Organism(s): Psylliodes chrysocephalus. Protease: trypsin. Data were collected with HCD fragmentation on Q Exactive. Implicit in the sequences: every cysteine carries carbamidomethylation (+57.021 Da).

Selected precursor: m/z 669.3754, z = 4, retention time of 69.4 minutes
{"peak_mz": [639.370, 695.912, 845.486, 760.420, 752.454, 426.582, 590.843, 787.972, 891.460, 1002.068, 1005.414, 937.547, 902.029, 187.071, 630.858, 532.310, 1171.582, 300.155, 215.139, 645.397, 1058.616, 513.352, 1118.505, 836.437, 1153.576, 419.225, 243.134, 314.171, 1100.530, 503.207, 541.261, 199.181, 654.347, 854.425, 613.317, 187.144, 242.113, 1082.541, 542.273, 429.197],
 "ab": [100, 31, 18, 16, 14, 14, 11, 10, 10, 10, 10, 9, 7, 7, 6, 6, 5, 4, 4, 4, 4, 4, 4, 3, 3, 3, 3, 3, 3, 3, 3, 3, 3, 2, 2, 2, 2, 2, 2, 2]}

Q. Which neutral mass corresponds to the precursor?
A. The expression (m/z − 1.00728) × 4 evaluates to 2673.472 Da.

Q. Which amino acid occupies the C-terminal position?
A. Arginine [R].

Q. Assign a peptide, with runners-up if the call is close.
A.
  GEGTTLIEALDAILPPSRPTEKPLR (confident)

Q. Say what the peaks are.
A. 639.370: y11²⁺; 695.912: y12²⁺; 845.486: y15²⁺; 752.454: y13²⁺; 426.582: y11³⁺; 590.843: y10²⁺; 787.972: y14²⁺; 1002.068: y18²⁺; 937.547: y17²⁺; 902.029: y16²⁺; 187.071: b2; 630.858: y11-NH3²⁺; 1171.582: b12; 300.155: internal-ALD; 215.139: internal-TL; 1058.616: y19²⁺; 513.352: y4; 1153.576: b12-H2O; 243.134: internal-IE; 314.171: internal-IEA; 541.261: b6-H2O; 654.347: b7-H2O; 854.425: b9-H2O; 187.144: internal-TL-CO; 1082.541: b11-H2O; 429.197: internal-EALD

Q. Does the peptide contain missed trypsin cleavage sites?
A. No site was missed.

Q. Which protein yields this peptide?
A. Elongation factor 1-alpha (PSYICH_LOCUS10810, A0A9P0CXA2), residues 223 to 247.

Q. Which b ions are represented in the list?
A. b2 and b12.